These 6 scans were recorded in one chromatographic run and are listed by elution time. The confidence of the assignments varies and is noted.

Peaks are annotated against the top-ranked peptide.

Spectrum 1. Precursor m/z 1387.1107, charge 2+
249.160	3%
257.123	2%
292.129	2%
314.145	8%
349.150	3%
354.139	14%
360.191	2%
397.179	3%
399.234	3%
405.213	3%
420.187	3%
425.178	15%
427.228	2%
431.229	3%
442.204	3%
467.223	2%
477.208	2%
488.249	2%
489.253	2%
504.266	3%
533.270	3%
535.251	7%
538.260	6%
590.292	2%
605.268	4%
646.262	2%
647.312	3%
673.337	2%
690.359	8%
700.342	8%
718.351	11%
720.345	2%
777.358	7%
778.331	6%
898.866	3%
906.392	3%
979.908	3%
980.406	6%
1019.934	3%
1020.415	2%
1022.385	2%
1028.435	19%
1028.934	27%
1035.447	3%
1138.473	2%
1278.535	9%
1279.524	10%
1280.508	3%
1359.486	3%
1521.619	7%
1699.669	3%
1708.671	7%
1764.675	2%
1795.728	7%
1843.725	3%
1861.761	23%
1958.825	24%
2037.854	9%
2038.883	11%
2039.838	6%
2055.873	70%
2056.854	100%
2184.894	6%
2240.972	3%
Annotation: none
Plausible peptides: none found

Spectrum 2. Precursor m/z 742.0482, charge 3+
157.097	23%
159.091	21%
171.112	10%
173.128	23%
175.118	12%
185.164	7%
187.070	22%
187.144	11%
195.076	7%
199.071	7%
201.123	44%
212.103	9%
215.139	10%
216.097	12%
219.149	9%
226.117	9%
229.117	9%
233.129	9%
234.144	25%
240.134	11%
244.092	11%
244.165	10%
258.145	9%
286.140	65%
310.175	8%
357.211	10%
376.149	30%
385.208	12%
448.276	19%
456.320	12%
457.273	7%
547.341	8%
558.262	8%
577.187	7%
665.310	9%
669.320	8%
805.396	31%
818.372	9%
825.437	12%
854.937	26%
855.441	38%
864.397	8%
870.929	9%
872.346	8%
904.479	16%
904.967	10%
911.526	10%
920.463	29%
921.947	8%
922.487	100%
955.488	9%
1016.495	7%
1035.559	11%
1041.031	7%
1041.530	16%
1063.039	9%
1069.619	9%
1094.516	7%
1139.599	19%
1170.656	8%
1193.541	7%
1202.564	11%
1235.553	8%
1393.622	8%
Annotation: b2 = 157.097 | y2 = 234.144 | a3 = 258.145 | b3 = 286.140 | a4 = 357.211 | int PYD = 376.149 | b4 = 385.208 | y4 = 448.276 | y5 = 547.341 | y14++ = 805.396 | y7 = 825.437 | y15++ = 870.929 | y8-H2O = 904.479 | y16++ = 920.463 | y8 = 922.487 | y9 = 1035.559 | y19++ = 1063.039
Plausible peptides:
  VGEVVMDDSQ[+0.9840]KIPYDVTLSK, 0.55
  VGEVVMDDSQKIPYDVTLSK with an M+1 precursor, 0.35

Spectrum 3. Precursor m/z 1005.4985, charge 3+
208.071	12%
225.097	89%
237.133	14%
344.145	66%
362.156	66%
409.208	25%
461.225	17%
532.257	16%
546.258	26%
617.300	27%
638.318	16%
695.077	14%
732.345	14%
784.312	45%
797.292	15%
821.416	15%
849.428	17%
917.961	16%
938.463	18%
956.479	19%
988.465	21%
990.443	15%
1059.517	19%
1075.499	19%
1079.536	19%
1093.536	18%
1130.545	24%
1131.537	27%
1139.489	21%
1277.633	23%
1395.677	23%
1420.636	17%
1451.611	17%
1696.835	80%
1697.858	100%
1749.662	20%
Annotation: b2 = 225.097 | int HV = 237.133 | b3-H2O = 344.145 | b3 = 362.156 | y3 = 409.208 | b4 = 461.225 | b5 = 532.257 | y4 = 546.258 | y5 = 617.300 | y15++ = 849.428 | y16++ = 917.961 | y8 = 988.465 | y9 = 1059.517 | b10 = 1079.536 | y10 = 1130.545 | y23++ = 1277.633 | y25++ = 1395.677 | y15 = 1697.858
Plausible peptides:
  SHHVAFSAELTHPIEN[+0.9840]IAAEEIAHFDK, 0.70
  SHHVAFSAELTHPIENIAAEEIAHFDK with an M+1 precursor, 0.20

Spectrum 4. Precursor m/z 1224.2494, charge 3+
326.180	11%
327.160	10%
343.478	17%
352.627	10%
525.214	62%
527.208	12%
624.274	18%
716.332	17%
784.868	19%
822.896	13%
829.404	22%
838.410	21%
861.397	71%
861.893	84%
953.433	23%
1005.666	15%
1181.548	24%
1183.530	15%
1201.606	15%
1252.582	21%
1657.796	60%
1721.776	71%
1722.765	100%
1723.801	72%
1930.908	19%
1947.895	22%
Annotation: y4 = 525.214 | y5 = 624.274 | b14-H2O++ = 716.332 | b16-NH3++ = 822.896 | y7 = 838.410 | y16++ = 861.397 | y16++ 13C = 861.893 | y8 = 953.433 | y10 = 1181.548 | y11 = 1252.582 | y16 = 1721.776 | y16 13C = 1722.765 | b19-NH3 = 1930.908
Plausible peptides:
  LSDKGQNDFGTGQTLVNATPGPM[+15.9949]AAEVDTLVSC[+57.0215]MK with an M+2 precursor, 0.45
  LSDKGQNDFGTGQTLVNATP[+15.9949]GPMAAEVDTLVSC[+57.0215]MK with an M+2 precursor, 0.05

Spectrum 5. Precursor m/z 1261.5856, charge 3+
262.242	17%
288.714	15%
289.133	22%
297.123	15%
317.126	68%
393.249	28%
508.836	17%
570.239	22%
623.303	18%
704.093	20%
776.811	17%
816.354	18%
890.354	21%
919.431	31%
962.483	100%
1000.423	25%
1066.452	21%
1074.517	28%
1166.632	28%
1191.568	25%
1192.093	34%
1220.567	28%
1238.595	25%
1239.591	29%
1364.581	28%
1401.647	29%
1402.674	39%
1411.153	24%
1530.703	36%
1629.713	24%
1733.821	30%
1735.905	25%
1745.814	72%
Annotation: a3 = 289.133 | b3 = 317.126 | y3 = 393.249 | int PLEDD = 570.239 | y5 = 623.303 | b16-NH3++ = 890.354 | y8 = 962.483 | y10-H2O = 1220.567 | y10 = 1238.595 | y10 13C = 1239.591 | y11 = 1401.647 | y12 = 1530.703
Plausible peptides:
  C[+57.0215]GVPDVSHFHVQGNM[+15.9949]DIKDVEYFEPLEDDFVK with an M+1 precursor, 0.55

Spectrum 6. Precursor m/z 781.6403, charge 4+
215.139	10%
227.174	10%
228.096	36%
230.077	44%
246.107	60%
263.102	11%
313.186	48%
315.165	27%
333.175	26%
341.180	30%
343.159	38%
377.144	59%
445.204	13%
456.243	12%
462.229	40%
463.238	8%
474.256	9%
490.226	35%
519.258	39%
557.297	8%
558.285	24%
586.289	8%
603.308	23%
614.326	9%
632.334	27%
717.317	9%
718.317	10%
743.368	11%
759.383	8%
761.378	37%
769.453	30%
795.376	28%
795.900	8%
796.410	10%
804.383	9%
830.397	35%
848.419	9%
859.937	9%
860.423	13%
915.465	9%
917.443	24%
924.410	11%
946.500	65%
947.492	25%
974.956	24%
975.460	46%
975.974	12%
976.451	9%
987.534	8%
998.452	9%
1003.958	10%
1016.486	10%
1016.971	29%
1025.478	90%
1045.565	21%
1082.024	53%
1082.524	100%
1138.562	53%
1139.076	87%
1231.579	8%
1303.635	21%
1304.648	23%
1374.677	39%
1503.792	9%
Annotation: int TI = 215.139 | int IL = 227.174 | b3-H2O = 228.096 | int DN = 230.077 | b3 = 246.107 | int FD = 263.102 | y2-H2O = 315.165 | y2 = 333.175 | b4-H2O = 341.180 | int DNI = 343.159 | int FDN = 377.144 | int DNIL = 456.243 | int IFDN = 490.226 | y3 = 519.258 | y4-H2O = 614.326 | y4 = 632.334 | b7-H2O = 717.317 | b7-NH3 = 718.317 | y5-H2O = 743.368 | y19+++ = 759.383 | y5 = 761.378 | b8-H2O = 830.397 | b8 = 848.419 | y14++ = 859.937 | y15++ = 917.443 | y7 = 946.500 | y16++ = 974.956 | b18++ = 975.460 | y17-H2O++ = 1016.486 | y17-NH3++ = 1016.971 | y17++ = 1025.478 | y8 = 1045.565 | y18++ = 1082.024 | y18++ 13C = 1082.524 | y19++ = 1138.562 | y10 = 1303.635 | y10 13C = 1304.648 | y11 = 1374.677
Plausible peptides:
  SGTIFDNILITDDESKAEEVGKELWEK[+57.0215], 0.50
  SGTIFDNILITDDESKAEEVGKELWE[+57.0215]K, 0.25

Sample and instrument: Sample from Mytilus edulis. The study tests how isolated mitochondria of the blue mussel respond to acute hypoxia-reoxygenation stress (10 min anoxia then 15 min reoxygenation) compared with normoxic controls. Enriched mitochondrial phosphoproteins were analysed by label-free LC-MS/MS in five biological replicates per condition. Proteolytic enzyme: trypsin. Acquisition was done on Q Exactive.